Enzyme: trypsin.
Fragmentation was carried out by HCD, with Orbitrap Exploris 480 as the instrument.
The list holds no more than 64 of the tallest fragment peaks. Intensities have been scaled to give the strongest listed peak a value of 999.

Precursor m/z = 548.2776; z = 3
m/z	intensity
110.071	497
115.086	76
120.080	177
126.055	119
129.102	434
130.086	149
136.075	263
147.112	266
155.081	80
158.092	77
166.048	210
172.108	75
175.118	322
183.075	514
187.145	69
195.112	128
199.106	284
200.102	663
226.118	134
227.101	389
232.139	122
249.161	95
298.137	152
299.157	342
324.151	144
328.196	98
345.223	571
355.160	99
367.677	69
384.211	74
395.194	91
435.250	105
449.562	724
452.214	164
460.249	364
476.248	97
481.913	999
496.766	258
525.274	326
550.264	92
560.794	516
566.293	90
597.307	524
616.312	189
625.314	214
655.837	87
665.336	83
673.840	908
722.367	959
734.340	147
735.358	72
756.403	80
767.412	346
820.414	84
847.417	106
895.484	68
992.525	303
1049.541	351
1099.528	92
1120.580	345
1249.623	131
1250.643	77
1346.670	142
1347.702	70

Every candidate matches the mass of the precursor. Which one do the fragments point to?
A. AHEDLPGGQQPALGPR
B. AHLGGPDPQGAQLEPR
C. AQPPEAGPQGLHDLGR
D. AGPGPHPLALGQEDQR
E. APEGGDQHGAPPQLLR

Selected: C, AQPPEAGPQGLHDLGR. Matched b and y fragment ions: 1 for A, 1 for B, 20 for C, 2 for D and 3 for E.

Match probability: 0.99
Fragment matches:
175.118	y_1
232.139	y_2
345.223	y_3
460.249	y_4
597.307	y_5
299.157	y_5(2+)
767.412	y_7
384.211	y_7(2+)
992.525	y_9
496.766	y_9(2+)
1049.541	y_10
525.274	y_10(2+)
1120.580	y_11
560.794	y_11(2+)
1249.623	y_12
625.314	y_12(2+)
1346.670	y_13
673.840	y_13(2+)
449.562	y_13(3+)
722.367	y_14(2+)
481.913	y_14(3+)
200.102	b_2
158.092	y_1-NH3
328.196	y_3-NH3
616.312	y_12-H2O(2+)
183.075	b_2-NH3
172.108	a_2
155.081	int GP
195.112	int PP
199.106	int PE-CO
226.118	int QP
227.101	int PE
298.137	int PEA
324.151	int PPE
355.160	int PEAG
395.194	int PPEA
452.214	int QPPE
110.071	immonium H